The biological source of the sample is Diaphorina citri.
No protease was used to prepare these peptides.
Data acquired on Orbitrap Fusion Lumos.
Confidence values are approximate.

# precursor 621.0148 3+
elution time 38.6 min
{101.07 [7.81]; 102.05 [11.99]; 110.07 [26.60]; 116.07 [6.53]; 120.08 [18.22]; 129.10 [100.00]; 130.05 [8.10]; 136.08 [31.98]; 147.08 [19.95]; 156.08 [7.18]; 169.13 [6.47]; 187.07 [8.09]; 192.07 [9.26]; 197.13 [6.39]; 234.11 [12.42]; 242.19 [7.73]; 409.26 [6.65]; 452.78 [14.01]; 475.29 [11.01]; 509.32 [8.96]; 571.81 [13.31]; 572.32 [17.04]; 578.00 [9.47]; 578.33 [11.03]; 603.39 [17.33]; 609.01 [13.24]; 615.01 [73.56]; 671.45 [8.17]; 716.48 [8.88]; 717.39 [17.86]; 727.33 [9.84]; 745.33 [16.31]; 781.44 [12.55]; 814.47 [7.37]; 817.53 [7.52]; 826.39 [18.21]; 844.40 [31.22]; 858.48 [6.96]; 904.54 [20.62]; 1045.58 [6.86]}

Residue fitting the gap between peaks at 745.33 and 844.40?
With a residue mass of 99.07, valine (V) matches the gap of 99.07.

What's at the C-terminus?
Glutamine [Q].

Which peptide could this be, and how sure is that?
EGLKSDDVLSTIKKISQ
How sure: confident, 99%
Could also be: none found

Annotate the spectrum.
101.07 immonium Q
102.05 a1
130.05 y1-NH3
147.08 y1
187.07 b2
234.11 y2
242.19 int. LK
409.26 y7++
452.78 y8++
475.29 y4
509.32 y9++
578.00 y16+++
578.33 y16+++ isotope
603.39 y5
615.01 prec-H2O+++
716.48 y6
717.39 y13++
727.33 b7-H2O
745.33 b7
781.44 y14++
814.47 b15++
817.53 y7
826.39 b8-H2O
844.40 b8
904.54 y8